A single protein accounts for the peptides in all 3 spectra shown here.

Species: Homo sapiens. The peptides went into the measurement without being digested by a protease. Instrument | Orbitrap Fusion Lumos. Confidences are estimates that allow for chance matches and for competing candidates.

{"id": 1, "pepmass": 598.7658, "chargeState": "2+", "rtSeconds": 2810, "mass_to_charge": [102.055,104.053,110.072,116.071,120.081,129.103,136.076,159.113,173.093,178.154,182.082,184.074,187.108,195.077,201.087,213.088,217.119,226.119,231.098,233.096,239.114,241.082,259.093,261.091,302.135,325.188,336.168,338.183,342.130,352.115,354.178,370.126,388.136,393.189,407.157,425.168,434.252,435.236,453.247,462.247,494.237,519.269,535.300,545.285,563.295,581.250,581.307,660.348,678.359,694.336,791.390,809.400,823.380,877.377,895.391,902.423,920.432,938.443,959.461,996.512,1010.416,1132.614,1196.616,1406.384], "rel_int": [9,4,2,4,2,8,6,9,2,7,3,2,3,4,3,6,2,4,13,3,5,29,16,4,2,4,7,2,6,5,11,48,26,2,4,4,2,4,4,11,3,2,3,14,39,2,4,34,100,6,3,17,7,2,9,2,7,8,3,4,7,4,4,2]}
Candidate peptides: {"EEEMPQVHTP": 0.99}
Fragment assignments:
y_6 678.359
b_3-H2O 370.126
y_5-H2O 563.295
y_6-H2O 660.348
b_2-H2O 241.082
b_3 388.136
y_7 809.400
b_2 259.093
a_2 231.098
y_3 354.178
int. PQVH 462.247
a_1 102.055
y_8 938.443
y_3-H2O 336.168
y_8-H2O 920.432
int. HT 239.114
int. PQ 226.119
y_5 581.307
y_1 116.071
int. PQV 325.188
y_4-H2O 435.236
y_4 453.247
immonium M 104.053
int. EM 261.091
int. EM-CO 233.096
y_7-H2O 791.390
int. VHT 338.183
immonium H 110.072
y_2 217.119

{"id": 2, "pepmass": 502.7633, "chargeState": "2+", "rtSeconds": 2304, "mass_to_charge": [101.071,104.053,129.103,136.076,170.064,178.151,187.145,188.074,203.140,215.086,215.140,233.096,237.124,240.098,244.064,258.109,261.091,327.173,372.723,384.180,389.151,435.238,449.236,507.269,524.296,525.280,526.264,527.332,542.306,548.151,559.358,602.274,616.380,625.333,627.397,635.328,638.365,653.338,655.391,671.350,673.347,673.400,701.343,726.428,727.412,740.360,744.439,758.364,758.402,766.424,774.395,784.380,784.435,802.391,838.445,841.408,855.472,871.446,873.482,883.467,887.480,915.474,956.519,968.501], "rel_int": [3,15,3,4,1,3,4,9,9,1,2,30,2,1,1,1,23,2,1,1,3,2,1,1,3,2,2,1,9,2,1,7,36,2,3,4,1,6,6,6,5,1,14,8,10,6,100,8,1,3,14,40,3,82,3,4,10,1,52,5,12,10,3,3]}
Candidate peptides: {"MEQGRVTIA": 0.99}
Fragment assignments:
y_7 744.439
b_7 802.391
y_8 873.482
b_7-H2O 784.380
y_6 616.380
a_2 233.096
b_2 261.091
immonium M 104.053
a_7 774.395
b_6 701.343
a_8 887.480
y_7-NH3 727.412
b_8 915.474
y_8-H2O 855.472
y_2 203.140
y_7-H2O 726.428
b_5 602.274
a_6 673.347
int. TI-CO 187.145
immonium Q 101.071
b_3 389.151
int. TI 215.140
y_7²⁺ 372.723
y_5 559.358
int. EQ 258.109
int. EQ-H2O 240.098
b_8-H2O²⁺ 449.236

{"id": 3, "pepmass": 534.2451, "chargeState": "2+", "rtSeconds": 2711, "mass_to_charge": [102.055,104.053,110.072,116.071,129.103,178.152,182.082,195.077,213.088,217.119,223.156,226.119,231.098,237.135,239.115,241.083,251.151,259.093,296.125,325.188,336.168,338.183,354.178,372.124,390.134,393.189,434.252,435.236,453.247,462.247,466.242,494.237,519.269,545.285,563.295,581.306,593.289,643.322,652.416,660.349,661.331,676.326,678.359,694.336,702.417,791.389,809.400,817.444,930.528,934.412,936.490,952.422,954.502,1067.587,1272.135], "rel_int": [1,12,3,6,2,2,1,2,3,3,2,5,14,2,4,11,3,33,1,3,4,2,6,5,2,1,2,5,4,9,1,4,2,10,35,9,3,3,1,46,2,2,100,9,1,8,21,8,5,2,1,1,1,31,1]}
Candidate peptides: {"EEMPQVHTP": 0.99}
Fragment assignments:
y_6 678.359
y_6-H2O 660.349
y_5-H2O 563.295
b_2 259.093
y_7 809.400
a_2 231.098
immonium M 104.053
b_2-H2O 241.083
int. PQVH 462.247
y_5 581.306
y_7-H2O 791.389
y_3 354.178
y_1 116.071
b_3-H2O 372.124
y_4-H2O 435.236
int. PQ 226.119
y_3-H2O 336.168
int. HT 239.115
y_4 453.247
int. PQV 325.188
y_2 217.119
immonium H 110.072
b_3 390.134
int. VHT 338.183
y_6-NH3 661.331
b_8-H2O 934.412
int. VH 237.135
a_1 102.055
b_8 952.422
int. QVHT 466.242

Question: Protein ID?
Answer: DNA replication licensing factor MCM3 (MCM3, P25205).

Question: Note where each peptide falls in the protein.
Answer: MEQGRVTIA (426-434), EEEMPQVHTP (714-723), EEMPQVHTP (715-723).

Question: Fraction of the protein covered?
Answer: 19 of 808 residues, which is 2%.